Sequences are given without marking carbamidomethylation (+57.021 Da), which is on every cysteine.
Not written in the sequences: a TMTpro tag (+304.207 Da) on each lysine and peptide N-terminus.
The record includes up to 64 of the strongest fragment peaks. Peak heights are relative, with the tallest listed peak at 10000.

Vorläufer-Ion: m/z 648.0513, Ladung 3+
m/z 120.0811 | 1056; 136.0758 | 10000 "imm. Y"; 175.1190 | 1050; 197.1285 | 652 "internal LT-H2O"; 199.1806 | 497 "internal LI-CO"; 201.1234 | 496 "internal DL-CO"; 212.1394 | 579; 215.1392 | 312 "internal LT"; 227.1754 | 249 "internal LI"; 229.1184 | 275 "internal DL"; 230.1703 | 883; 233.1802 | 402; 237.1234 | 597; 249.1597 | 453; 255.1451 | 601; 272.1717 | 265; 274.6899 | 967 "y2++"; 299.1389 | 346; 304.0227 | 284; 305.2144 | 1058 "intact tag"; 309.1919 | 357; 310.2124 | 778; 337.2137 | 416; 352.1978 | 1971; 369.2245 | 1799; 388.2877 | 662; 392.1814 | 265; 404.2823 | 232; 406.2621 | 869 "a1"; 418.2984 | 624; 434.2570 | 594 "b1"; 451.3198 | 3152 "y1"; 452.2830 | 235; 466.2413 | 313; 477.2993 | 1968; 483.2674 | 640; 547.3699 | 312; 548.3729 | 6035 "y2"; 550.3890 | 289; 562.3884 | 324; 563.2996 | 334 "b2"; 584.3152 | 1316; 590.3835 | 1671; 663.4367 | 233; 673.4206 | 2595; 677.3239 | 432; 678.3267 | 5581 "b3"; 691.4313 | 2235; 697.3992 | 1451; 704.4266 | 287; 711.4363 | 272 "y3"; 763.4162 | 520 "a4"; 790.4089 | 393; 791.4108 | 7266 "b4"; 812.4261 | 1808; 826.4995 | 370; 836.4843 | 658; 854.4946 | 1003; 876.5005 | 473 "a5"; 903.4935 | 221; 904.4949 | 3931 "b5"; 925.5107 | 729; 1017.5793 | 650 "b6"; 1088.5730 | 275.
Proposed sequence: EEDLILLTYPK (prob. 0.95)
Molecular formula: C78[13C]14H150N14[15N]4O26; Theoretical neutral mass: 1941.1320 Da; Precursor error: +0.0 ppm; Explained intensity: 57%; Bonds covered: 9 of 10; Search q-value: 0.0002; Measured neutral mass: 1941.132 Da; Stretches of unproven order: L7-T8
Likely interfering peptide: TALTYYLDITNPPR, charge 3, m/z 648.03; its peaks: 175.1190 is y1, 272.1717 is y2, 369.2245 is y3, 477.2993 is b2, 483.2674 is y4, 584.3152 is y5, 590.3835 is b3, 691.4313 is b4, 697.3992 is y6, 812.4261 is y7, 854.4946 is b5, 925.5107 is y8, 1088.5730 is y9

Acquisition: The sample was prepared from Rattus norvegicus. Recorded for this sample: strain: Wistar (RjHan:WI), male; material: liver; fraction: 1. The proteins underwent trypsin digestion. Spectra were acquired by HCD fragmentation; the instrument was Q Exactive HF.